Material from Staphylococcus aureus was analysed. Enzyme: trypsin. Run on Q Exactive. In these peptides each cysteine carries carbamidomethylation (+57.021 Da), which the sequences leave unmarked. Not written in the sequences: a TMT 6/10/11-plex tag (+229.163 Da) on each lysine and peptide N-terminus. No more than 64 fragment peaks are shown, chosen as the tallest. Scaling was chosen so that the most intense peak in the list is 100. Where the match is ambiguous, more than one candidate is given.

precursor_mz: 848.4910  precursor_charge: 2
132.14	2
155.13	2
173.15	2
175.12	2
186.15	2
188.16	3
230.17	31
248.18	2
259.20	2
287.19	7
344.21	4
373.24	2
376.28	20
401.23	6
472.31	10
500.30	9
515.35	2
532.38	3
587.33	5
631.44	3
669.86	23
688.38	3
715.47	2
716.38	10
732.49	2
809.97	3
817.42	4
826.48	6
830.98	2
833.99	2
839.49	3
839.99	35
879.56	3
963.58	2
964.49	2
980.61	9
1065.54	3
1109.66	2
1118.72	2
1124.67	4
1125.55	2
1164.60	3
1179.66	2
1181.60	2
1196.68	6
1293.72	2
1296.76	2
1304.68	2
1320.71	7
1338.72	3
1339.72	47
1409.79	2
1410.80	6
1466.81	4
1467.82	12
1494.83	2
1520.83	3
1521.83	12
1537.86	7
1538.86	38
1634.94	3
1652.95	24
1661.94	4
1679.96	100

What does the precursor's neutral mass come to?
1694.967 Da, i.e. (m/z − 1.00728) × 2.

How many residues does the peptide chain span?
It has 12 residues.

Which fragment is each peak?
[(230.17, "whole tag"), (259.20, "a1"), (287.19, "b1"), (344.21, "b2"), (373.24, "a3"), (376.28, "y1"), (401.23, "b3"), (472.31, "a4"), (500.30, "b4"), (515.35, "y2-NH3"), (532.38, "y2"), (587.33, "b5"), (631.44, "y3"), (688.38, "a6"), (715.47, "y4-NH3"), (716.38, "b6"), (732.49, "y4"), (817.42, "b7"), (839.49, "p-H2O^2"), (839.99, "p-NH3^2"), (879.56, "y5"), (963.58, "y6-NH3"), (964.49, "b8"), (980.61, "y6"), (1065.54, "b9"), (1109.66, "y7"), (1164.60, "b10"), (1179.66, "y8-NH3"), (1196.68, "y8"), (1320.71, "b11"), (1409.79, "y11")]

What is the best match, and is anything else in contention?
GGGVSETFTVRK
Certainty: confident

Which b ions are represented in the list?
b1, b2, b3, b4, b5, b6, b7, b8, b9, b10 and b11.

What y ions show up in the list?
y1, y2, y3, y4, y5, y6, y7, y8 and y11.